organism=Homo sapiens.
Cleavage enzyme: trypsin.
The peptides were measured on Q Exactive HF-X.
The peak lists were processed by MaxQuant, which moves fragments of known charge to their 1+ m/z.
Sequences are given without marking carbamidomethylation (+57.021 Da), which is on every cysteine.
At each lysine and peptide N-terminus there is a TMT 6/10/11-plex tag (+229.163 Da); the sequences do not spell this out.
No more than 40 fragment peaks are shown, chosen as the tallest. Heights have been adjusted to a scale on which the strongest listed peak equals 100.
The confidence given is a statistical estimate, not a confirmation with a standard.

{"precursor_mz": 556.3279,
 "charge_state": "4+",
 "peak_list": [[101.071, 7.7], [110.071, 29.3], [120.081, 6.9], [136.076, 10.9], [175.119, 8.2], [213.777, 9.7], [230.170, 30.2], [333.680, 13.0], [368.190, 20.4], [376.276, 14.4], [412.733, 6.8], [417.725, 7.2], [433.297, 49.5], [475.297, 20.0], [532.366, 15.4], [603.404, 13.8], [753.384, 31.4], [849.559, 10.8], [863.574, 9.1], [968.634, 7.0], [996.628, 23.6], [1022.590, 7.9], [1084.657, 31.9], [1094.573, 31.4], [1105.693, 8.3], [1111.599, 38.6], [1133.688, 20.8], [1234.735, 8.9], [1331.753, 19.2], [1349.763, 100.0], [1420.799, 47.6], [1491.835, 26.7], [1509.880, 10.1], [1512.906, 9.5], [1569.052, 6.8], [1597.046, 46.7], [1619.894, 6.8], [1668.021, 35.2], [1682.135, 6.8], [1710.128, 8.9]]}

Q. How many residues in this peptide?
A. It has 14 residues.

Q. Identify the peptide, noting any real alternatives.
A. KVYFHTDAAQAVGK
Match confidence: 99%

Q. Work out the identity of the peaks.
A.
- imm Q, 101.071
- imm H, 110.071
- imm F, 120.081
- imm Y, 136.076
- tag ion, 230.170
- y1, 376.276
- y2, 433.297
- y3, 532.366
- y4, 603.404
- b3, 849.559
- a4, 968.634
- b4, 996.628
- a5, 1105.693
- b5, 1133.688
- b6, 1234.735
- b7-H2O, 1331.753
- b7, 1349.763
- b8, 1420.799
- b9, 1491.835
- b10, 1619.894

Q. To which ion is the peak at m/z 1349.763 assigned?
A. m/z 1349.763 corresponds to b7, i.e. the first 7 residues (KVYFHTD), charge 1+.

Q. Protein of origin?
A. Cysteine desulfurase (NFS1, Q9Y697), residues 226 to 239.